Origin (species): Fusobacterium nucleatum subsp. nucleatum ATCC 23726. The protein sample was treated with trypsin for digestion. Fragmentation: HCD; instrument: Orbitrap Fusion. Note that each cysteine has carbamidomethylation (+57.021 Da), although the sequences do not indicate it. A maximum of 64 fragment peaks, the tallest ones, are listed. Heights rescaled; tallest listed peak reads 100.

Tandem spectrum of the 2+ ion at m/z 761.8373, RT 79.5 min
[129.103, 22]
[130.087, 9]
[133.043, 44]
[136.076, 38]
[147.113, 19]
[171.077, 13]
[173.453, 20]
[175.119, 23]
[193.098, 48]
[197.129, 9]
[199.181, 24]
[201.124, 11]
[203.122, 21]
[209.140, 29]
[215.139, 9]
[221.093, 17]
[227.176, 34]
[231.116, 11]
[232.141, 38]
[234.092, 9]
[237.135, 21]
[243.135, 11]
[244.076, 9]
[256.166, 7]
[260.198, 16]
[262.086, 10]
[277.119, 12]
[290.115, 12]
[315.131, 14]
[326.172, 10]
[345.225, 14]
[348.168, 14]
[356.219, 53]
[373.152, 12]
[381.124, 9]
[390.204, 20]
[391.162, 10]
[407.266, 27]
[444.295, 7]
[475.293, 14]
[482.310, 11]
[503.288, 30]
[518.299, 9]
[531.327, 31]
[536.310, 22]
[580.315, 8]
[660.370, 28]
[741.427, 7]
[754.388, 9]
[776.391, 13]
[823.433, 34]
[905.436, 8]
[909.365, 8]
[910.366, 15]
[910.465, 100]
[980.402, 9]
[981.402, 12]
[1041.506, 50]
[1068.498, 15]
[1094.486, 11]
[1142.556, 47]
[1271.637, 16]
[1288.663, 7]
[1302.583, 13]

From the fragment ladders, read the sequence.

For the precursor at m/z 761.8373 in charge state 2+, the neutral mass is 1521.660 Da.

Reading from the C-terminal end, the y series starts at water plus a proton (19.018):
y1 175.119: +156.101 = R
y2 232.141: +57.022 = G
y3 345.225: +113.084 = L/I
y4 444.295: +99.070 = V
y5 531.327: +87.032 = S
y6 660.370: +129.043 = E
y7 823.433: +163.063 = Y
y8 910.465: +87.032 = S
y9 1041.506: +131.041 = M
y10 1142.556: +101.050 = T
y11 1302.583: +160.027 = C(+57.02)
From: last y ion; to: whole peptide (MH+); difference: 220.08 = a gap that fits G + Y (order open)

b-ion ladder, read starting at the N-terminus, from a single proton (1.007):
b2 221.093: +220.086 = a gap that fits G + Y (order open)
b3 381.124: +160.031 = C(+57.02)

Putting the steps together: <220.086>CTMSYESVLGR. This is not a full sequence. Each L may be isoleucine.

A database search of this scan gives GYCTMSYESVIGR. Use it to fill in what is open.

220.086 = GY (calculated 220.085)
The whole peptide comes to 1521.659 Da, against 1521.660 measured.

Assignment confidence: 99%
Peak assignments:
imm. C(cam) 133.043
imm. Y 136.076
y1 175.119
a2 193.098
b2 221.093
y2 232.141
y3 345.225
b3 381.124
y4 444.295
y5 531.327
y6 660.370
y7 823.433
y8 910.465
y9 1041.506
y10 1142.556
y11 1302.583